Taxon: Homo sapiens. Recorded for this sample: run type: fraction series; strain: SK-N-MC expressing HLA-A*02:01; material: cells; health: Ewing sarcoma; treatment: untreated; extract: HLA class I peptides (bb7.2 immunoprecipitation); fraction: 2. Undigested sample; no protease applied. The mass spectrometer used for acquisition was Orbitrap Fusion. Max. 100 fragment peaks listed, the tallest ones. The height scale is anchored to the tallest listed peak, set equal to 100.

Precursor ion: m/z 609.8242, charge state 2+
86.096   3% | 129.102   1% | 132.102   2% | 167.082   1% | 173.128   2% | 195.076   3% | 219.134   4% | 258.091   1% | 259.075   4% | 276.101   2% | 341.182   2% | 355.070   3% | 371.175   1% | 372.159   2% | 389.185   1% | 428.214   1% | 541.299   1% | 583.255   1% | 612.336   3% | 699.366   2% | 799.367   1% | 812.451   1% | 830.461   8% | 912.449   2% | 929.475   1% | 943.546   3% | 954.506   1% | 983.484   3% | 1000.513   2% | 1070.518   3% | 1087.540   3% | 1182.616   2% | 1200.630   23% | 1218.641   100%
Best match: QM(+15.99)LPDKSIASL [99%]
Calculated mass: 1217.6326 Da; Precursor error: +1.0 ppm; Bonds covered: 5 of 10; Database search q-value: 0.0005; Protein match: REST corepressor 1 (RCOR1, Q9UKL0); Protein positions: 219-229
Interpreted peaks:
132.102  y1
219.134  y2
830.461  y8
943.546  y9
276.101  b2
389.185  b3
929.475  b8
1000.513  b9
1087.540  b10
812.451  y8-H2O
258.091  b2-H2O
259.075  b2-NH3
371.175  b3-H2O
372.159  b3-NH3
583.255  b5-H2O
799.367  b7-NH3
912.449  b8-NH3
983.484  b9-NH3
1070.518  b10-NH3
1218.641  parent
341.182  int(PDK)
428.214  int(PDKS)
541.299  int(PDKSI)
612.336  int(PDKSIA)
86.096  immonium L/I